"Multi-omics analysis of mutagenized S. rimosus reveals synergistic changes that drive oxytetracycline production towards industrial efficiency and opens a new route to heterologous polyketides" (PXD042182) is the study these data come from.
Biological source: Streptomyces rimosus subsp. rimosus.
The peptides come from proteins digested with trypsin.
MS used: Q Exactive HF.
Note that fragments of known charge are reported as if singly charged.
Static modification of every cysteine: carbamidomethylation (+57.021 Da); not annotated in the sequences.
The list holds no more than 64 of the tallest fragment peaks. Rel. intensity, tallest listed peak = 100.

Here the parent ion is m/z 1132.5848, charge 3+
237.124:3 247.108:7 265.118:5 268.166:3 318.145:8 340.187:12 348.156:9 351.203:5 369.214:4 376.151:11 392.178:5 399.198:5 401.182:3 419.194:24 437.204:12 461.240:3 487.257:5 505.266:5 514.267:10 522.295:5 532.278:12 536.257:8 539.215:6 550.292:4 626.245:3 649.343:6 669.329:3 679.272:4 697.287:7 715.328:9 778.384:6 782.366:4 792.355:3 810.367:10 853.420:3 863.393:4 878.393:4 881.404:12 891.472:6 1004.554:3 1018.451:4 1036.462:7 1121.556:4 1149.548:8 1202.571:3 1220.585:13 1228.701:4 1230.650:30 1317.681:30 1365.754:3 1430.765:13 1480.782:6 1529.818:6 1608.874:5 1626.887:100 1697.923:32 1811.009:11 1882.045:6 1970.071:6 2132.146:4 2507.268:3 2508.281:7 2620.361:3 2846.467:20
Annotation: {"y3 +HDK": 399.198, "y4 +H": 536.257, "y5 +L": 649.343, "y6 +E": 778.384, "y7 +I": 891.472, "y8 +I": 1004.554, "y10 +PE": 1230.650, "y11 +S": 1317.681, "y12 +I": 1430.765, "y14 +PV": 1626.887, "y15 +A": 1697.923, "y16 +L": 1811.009, "y17 +A": 1882.045, "y19 +YS": 2132.146, "y22 +PYD": 2507.268, "y23 +L": 2620.361, "y25 +PE": 2846.467, "b4": 437.204, "b5 +L": 550.292, "y14-18": 1608.874, "b3-18": 318.145, "b4-18": 419.194, "b5-18": 532.278, "a5": 522.295, "internal TY-28": 237.124, "internal TY-18": 247.108, "internal TY": 265.118, "internal APV": 268.166, "internal LPE": 340.187, "internal PYD": 376.151, "internal PYDY": 539.215, "internal PYDYS": 626.245, "internal PYDYSA": 697.287, "internal PELPYD": 715.328, "y22 13C": 2508.281}
Putative peptide: ATYTLPELPYDYSALAPVISPEIIELHHDK
Certainty: 99%
Calculated monoisotopic mass: 3394.7337 Da
Share of listed intensity explained: 73%
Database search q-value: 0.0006
Protein: Superoxide dismutase (sodF1, A0ABY3Z643)
Protein's organism: Streptomyces rimosus
Measured neutral mass: 3394.733 Da
Residues whose order the peaks leave open: A1-T4, P6-E7, P9-D11, Y12-S13, P17-V18, P21-E22, H28-K30